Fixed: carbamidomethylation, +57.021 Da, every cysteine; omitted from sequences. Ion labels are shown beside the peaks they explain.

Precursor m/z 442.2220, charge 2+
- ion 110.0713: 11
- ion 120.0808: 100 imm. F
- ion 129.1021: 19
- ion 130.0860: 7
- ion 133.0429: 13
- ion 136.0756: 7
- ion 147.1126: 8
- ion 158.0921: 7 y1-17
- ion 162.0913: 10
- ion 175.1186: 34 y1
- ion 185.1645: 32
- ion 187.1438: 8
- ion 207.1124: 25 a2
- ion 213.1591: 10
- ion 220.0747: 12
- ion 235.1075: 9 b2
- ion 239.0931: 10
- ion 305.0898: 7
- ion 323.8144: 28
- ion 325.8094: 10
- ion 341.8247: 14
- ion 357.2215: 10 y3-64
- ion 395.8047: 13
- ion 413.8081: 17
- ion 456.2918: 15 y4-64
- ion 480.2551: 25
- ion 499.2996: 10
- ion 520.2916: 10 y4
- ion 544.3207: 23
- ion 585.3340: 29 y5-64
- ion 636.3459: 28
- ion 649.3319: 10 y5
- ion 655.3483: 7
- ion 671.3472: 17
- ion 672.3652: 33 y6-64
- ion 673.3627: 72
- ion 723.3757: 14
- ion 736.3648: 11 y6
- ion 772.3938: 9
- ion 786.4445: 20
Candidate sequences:
* FSEVVM[+15.9949]R	firm
Precursor error: +2.8 ppm
Backbone bonds with an ion: 4 of 6
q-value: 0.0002

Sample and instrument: The enzyme used for digestion was trypsin. Tandem mass spectra were obtained on Q Exactive by means of HCD fragmentation.